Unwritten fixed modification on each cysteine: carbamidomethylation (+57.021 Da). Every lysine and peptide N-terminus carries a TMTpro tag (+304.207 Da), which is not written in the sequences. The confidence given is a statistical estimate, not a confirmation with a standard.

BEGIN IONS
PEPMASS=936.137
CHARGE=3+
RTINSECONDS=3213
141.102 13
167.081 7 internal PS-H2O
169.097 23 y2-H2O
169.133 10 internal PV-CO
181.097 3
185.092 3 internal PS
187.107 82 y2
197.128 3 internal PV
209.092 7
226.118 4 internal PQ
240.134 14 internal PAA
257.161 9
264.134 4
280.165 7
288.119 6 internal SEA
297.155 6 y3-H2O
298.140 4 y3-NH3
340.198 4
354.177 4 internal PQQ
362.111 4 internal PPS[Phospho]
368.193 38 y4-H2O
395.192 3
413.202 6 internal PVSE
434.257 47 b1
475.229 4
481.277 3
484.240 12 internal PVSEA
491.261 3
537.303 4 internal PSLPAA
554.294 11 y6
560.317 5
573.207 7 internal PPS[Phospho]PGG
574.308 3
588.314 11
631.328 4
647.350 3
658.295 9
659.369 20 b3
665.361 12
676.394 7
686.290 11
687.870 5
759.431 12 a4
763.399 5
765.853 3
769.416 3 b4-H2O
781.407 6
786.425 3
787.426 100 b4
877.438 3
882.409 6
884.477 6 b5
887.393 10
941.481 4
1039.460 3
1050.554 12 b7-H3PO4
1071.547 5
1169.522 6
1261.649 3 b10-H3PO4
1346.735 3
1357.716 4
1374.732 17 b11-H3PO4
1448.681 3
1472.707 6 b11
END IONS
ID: EPQQPPS[Phospho]PGGLPVSEAPSLPAAQPA (90%)
Chemical formula: C115[13C]7H194N29[15N]2O42P
Species: Homo sapiens
Residues whose order the peaks leave open: P2-Q3, P6-L11, P12-L19, P20-Q23, P24-A25

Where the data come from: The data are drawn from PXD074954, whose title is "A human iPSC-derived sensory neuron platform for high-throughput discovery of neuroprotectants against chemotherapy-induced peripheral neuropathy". The sample comes from Homo sapiens. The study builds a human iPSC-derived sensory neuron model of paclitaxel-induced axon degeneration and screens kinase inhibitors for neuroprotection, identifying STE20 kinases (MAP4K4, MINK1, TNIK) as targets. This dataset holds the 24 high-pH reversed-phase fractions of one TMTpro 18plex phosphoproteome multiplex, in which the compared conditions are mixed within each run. Experimental condition: run type: fraction series; extract: Fe-NTA phosphopeptide enrichment; fraction: 19. The proteins underwent trypsin digestion. These are HCD spectra acquired on Orbitrap Ascend.